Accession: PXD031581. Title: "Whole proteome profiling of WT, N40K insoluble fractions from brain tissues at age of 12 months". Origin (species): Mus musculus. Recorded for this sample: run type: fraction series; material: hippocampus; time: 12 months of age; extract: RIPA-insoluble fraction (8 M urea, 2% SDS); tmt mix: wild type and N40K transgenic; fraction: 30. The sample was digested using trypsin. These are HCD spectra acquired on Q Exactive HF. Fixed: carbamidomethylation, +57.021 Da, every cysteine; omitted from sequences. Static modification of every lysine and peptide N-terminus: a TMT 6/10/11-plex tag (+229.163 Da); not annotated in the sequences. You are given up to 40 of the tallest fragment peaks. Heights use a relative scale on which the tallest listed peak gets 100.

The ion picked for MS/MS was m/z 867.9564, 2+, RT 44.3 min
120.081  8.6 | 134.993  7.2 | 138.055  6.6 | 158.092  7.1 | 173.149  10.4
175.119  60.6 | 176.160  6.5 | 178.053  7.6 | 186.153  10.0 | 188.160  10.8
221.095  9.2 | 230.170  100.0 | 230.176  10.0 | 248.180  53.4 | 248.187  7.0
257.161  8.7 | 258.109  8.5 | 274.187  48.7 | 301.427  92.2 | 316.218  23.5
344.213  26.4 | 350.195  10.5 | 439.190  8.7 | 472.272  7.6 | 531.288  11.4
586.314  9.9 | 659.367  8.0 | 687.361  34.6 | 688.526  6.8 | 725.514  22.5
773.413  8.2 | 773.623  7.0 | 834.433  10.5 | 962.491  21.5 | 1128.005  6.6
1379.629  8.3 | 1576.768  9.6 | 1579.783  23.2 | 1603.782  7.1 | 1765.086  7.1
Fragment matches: 175.119 = y1 +R | 274.187 = y2 +V | 531.288 = y4 +QE | 773.413 = y6 +LE | 344.213 = b1 +N | 472.272 = b2 +Q | 586.314 = b3 +N | 687.361 = b4 +T | 834.433 = b5 +F | 962.491 = b6 +Q | 158.092 = y1-17 | 257.161 = y2-17 | 316.218 = a1 | 659.367 = a4 | 120.081 = F immonium | 230.170 = tag ion
Plausible peptides:
* NQNTFQLEQEVR (prob. 99%)
Calculated mass: 1733.8900 Da
Precursor mass error: +4.8 ppm
Explained intensity: 53%
Backbone bonds with an ion: 9 of 11
Protein: Testis specific 10 (Tsga10, A0A668KLF4)
Order not fixed by the main ion series: L7-E8, Q9-E10